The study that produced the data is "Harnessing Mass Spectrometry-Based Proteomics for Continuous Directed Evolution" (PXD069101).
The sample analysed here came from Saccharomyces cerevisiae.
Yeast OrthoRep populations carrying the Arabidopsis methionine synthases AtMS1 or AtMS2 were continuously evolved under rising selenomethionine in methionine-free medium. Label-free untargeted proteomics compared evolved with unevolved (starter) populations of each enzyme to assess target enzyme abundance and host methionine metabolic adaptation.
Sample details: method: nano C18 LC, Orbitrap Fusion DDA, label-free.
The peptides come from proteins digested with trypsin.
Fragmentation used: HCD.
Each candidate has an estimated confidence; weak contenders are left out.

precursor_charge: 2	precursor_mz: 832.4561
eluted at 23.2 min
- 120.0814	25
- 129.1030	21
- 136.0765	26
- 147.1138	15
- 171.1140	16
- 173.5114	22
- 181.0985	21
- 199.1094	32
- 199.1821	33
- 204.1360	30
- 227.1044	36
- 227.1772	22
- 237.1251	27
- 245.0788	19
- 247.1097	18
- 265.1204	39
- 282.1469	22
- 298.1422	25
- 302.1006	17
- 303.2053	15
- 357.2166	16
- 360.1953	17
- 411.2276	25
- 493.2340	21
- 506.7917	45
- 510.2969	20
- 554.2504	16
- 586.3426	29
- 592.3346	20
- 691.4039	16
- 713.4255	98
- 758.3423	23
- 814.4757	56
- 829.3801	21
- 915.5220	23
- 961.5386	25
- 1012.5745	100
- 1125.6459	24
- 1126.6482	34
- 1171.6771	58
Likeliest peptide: YTLDPLGNVVGVTSTK
Confidence: fairly high, 90%
Modified residues: none | Chemical formula: C74H122N18O25 | Monoisotopic mass: 1662.8829 Da | Precursor error: +8.9 ppm | Share of listed intensity explained: 30% | Bond coverage: 6 of 15 | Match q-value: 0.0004 | Organism: Saccharomyces cerevisiae | Specificity: one end was not made by the enzyme | Order not shown by the fragments: Y1-T2, L3-D4, P5-L6, G7-V9, G11-T15
Peak annotations: y1-H2O (129.1030), Y immonium (136.0765), y1 (147.1138), a2 (237.1251), b2-H2O (247.1097), b2 (265.1204), internal-VGVT (357.2166), b3-H2O (360.1953), b4 (493.2340), y12++ (586.3426), y6 (592.3346), y7 (691.4039), y10 (961.5386), y12 (1171.6771)